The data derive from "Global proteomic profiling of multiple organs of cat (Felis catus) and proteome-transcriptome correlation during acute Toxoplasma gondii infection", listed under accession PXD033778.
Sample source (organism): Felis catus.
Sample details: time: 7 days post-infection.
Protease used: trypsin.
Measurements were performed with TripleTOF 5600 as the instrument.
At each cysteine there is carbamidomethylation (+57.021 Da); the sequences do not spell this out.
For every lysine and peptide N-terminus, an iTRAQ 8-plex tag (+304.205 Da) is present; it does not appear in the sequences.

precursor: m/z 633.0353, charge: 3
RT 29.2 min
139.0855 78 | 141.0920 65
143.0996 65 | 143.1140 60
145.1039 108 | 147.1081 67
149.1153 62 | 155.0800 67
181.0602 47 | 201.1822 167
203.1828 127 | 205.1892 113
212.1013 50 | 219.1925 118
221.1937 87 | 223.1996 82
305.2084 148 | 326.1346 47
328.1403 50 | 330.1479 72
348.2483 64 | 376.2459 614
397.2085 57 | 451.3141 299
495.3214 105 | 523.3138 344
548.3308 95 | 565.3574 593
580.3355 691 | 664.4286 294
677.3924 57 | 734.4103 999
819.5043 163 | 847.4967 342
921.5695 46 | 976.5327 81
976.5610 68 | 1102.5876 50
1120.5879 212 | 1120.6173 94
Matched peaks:
y1 +K	451.3141
y2 +N	565.3574
y3 +V	664.4286
y6 +SGL	921.5695
b1 +A	376.2459
b2 +F	523.3138
b3 +G	580.3355
b4 +P	677.3924
b5 +G	734.4103
b6 +L	847.4967
b7 +E	976.5327
b9 +SG	1120.5879
y2-17	548.3308
b9-18	1102.5876
a1	348.2483
a2	495.3214
int GP	155.0800
int GPG	212.1013
int PGLE	397.2085
whole tag	305.2084
Peptide matches:
1) AFGPGLESGLVNK, 0.99
Modified residues: only the fixed ones
Theoretical neutral mass: 1896.0930 Da
Matched intensity: 75%
Bond coverage: 11 of 12
Protein's organism: Felis catus
Measured neutral mass: 1896.084 Da